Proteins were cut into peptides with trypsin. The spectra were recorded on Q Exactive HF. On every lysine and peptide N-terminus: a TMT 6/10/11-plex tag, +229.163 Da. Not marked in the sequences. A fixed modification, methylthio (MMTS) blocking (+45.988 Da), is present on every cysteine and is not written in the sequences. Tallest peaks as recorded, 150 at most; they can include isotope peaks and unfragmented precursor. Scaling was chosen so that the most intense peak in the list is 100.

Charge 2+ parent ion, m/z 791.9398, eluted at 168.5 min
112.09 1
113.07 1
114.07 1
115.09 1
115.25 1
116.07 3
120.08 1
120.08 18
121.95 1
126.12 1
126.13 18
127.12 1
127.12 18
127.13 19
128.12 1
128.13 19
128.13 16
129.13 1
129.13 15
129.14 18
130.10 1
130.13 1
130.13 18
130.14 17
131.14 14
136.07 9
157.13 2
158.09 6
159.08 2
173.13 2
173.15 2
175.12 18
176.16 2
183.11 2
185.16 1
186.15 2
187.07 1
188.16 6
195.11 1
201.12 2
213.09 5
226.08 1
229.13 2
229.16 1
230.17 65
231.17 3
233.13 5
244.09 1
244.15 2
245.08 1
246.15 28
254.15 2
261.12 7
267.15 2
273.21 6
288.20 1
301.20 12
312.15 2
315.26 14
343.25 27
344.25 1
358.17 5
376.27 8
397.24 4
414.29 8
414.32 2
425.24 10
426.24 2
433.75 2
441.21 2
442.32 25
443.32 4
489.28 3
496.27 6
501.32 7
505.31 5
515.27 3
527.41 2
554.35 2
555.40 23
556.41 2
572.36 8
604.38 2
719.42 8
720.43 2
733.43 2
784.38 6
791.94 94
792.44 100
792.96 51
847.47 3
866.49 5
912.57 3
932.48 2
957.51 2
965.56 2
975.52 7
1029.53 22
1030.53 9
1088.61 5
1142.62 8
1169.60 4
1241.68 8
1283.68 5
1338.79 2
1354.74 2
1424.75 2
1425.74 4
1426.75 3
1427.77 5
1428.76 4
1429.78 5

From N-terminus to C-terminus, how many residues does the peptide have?
Length: 12 residues.

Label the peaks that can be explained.
175.12 is y1, 288.20 is y2, 489.28 is y4, 1169.60 is y10, 301.20 is b1, 414.29 is b2, 501.32 is b3, 572.36 is b4, 719.42 is b5, 866.49 is b6, 965.56 is b7, 158.09 is y1-NH3, 554.35 is b4-H2O, 273.21 is a1, 791.94 is prec 2+, 112.09 is R-NH3 immonium, 120.08 is F immonium, 230.17 is whole tag, 126.12 is reporter, 126.13 is reporter, 127.12 is reporter, 127.12 is reporter, 127.13 is reporter, 128.12 is reporter, 128.13 is reporter, 128.13 is reporter, 129.13 is reporter, 129.13 is reporter, 129.14 is reporter, 130.13 is reporter, 130.13 is reporter, 130.14 is reporter, 131.14 is reporter, 231.17 is whole tag M+1, 720.43 is b5 M+1, 792.44 is prec 2+ M+1

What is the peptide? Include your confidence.
ALSAFFVENSLR
Estimated probability: 0.99
Could also be: -

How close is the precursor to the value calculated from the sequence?
The computed m/z is 791.9432; the error is therefore -4.3 ppm.